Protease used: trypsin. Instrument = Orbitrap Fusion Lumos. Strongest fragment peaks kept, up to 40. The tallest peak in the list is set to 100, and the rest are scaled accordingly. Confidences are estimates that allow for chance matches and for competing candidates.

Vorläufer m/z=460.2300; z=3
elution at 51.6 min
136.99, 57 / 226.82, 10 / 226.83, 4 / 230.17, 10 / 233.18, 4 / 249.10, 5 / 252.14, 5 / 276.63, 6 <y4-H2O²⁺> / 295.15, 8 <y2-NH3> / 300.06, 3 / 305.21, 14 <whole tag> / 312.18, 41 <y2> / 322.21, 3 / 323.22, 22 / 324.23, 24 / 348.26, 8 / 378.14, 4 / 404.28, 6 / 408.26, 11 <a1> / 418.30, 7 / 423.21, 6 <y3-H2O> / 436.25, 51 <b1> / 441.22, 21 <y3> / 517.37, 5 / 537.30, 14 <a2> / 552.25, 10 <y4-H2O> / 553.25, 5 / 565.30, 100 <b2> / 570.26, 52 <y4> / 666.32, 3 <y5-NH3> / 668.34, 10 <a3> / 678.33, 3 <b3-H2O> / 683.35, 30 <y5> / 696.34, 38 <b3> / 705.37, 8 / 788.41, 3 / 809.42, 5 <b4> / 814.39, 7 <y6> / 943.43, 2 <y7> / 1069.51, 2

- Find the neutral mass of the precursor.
  1377.668 Da, calculated as (m/z − 1.00728) × 3.

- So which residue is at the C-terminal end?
  Residue: arginine (R).

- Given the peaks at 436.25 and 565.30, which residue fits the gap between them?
  The distance between the peaks is 129.05, which fits the residue mass of glutamate (E), 129.04.

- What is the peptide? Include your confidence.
  (tmtpro)-MEMLEEHR
ID confidence: confident, 99%

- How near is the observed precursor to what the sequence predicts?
  We calculate m/z 460.2308, so the error is -1.7 ppm.

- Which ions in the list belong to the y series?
  y2, y3, y4, y5, y6 and y7.